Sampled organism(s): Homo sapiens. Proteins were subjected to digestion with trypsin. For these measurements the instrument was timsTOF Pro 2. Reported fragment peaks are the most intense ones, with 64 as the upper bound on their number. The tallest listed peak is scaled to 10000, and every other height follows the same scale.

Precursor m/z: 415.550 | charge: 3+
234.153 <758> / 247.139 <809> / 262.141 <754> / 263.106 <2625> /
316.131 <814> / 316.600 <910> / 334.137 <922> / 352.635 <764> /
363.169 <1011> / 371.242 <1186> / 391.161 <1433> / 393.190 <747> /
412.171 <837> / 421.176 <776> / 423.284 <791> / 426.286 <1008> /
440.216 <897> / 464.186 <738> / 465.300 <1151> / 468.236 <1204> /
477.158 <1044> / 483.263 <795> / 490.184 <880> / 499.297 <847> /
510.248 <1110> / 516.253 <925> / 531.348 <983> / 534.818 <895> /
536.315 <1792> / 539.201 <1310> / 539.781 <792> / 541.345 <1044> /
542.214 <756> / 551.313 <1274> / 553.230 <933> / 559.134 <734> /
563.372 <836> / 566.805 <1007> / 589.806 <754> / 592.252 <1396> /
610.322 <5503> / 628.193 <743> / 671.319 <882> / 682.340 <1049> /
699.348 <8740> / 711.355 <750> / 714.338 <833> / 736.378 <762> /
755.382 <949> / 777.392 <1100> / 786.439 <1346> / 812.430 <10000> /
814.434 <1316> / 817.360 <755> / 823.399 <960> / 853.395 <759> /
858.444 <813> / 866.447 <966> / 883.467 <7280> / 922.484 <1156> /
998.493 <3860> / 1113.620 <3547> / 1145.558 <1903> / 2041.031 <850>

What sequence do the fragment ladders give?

The precursor at m/z 415.550 with charge 3+ has a neutral mass of 1243.628 Da.

y ladder from the C-terminus, baseline water + proton = 19.018:
y? 536.315: +517.297 = a stretch of undetermined residues
y? 699.348: +163.033 = M(+31.99)
y? 812.430: +113.082 = L/I
y? 883.467: +71.037 = A
y? 998.493: +115.026 = D
y? 1145.558: +147.065 = F
Mass difference, last y ion to MH+: 99.08 = V

So far the sequence reads VFDALM(diox)(517.297 Da), with masses in place of the unread parts. Any L could be I.

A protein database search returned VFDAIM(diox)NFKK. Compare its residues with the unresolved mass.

The gap of 517.297 is NFKK, calculated 517.301.
Its calculated mass is 1243.627 Da, and the precursor gives 1243.628.

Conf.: good
Peak identities:
mz,ion
334.137,FDA internal
391.161,IM(diox)N internal
536.315,y(4)
699.348,y(5)
812.430,y(6)
866.447,y(7)-NH3
883.467,y(7)
998.493,y(8)
1145.558,y(9)